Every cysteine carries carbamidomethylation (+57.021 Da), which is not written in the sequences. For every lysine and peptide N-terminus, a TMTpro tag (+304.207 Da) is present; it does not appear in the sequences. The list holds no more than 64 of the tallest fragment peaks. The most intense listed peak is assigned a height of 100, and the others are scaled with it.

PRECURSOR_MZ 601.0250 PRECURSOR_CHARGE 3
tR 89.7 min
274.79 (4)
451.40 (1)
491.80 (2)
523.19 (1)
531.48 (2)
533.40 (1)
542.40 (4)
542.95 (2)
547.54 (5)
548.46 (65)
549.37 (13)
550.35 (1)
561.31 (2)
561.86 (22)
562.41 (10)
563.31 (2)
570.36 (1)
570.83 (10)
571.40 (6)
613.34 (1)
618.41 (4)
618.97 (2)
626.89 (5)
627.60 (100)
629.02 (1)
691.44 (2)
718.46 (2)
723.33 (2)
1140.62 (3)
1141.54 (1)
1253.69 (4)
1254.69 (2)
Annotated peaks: 548.46 [y2 +PK]; 274.79 [y2 2+]; 718.46 [y4 +GL]; 531.48 [b2 +LI]; 691.44 [b3 +C]; 542.40 [b7 2+]; 1140.62 [b8 +G]; 570.83 [b8 2+]; 1253.69 [b9 +L]; 627.60 [b9 2+]; 626.89 [y9-H2O 2+]; 561.86 [b8-H2O 2+]; 618.41 [b9-H2O 2+]; 549.37 [y2 13C]; 1141.54 [b8 13C]; 1254.69 [b9 13C]
Proposed sequence: LICSGFTGLPK - 0.99
Mods: only the fixed ones; Error: +3.7 ppm; Bond coverage: 5 of 10; Species: Macaca mulatta; Precursor neutral mass: 1800.053 Da; Stretches of unproven order: L1-I2, S4-T7, P10-K11

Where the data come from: The sample was obtained from Macaca mulatta. The sample: run type: fraction series; material: seminal fluid; mixed conditions: pre-THC, moderate THC, heavy THC and post-discontinuation samples plus pooled reference. enzyme=trypsin. The spectra were recorded on Orbitrap Fusion. Fragment tolerance: 0.5 m/z.